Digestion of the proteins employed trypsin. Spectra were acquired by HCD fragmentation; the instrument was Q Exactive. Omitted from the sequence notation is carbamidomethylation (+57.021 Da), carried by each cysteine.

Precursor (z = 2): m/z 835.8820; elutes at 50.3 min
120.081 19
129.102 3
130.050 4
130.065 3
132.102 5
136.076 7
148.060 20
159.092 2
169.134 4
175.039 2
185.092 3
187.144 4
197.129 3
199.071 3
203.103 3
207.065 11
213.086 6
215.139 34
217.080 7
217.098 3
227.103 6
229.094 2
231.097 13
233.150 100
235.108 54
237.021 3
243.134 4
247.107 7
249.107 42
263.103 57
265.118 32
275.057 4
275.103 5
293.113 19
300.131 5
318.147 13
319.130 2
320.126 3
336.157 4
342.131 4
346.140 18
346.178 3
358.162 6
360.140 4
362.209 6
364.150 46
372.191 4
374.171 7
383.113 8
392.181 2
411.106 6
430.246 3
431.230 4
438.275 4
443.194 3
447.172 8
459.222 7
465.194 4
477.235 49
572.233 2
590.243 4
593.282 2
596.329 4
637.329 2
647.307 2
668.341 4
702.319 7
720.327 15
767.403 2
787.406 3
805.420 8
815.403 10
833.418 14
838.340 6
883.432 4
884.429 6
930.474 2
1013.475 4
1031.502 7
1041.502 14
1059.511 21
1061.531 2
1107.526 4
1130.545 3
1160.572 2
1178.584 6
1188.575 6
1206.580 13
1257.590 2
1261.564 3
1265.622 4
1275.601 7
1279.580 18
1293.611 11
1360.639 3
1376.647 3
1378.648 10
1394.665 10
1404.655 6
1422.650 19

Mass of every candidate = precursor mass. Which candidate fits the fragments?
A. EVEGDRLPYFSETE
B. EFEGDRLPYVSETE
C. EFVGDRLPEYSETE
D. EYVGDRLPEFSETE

Option D.

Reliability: 0.99
Ions assigned:
- 120.081: immonium F
- 130.050: y1-H2O
- 136.076: immonium Y
- 148.060: y1
- 231.097: y2-H2O
- 249.107: y2
- 265.118: a2
- 275.103: b2-H2O
- 293.113: b2
- 346.140: int EFS-H2O
- 360.140: y3-H2O
- 364.150: int EFS
- 374.171: b3-H2O
- 392.181: b3
- 447.172: y4-H2O
- 465.194: int FSET
- 590.243: int PEFSE
- 647.307: b11 2+
- 702.319: b6-H2O
- 720.327: b6
- 805.420: a7
- 815.403: b7-H2O
- 833.418: b7
- 838.340: y7
- 930.474: b8
- 1041.502: b9-H2O
- 1059.511: b9
- 1107.526: y9
- 1178.584: a10
- 1188.575: b10-H2O
- 1206.580: b10
- 1261.564: y11-H2O
- 1265.622: a11
- 1275.601: b11-H2O
- 1279.580: y11
- 1293.611: b11
- 1360.639: y12-H2O
- 1378.648: y12
- 1394.665: a12
- 1404.655: b12-H2O
- 1422.650: b12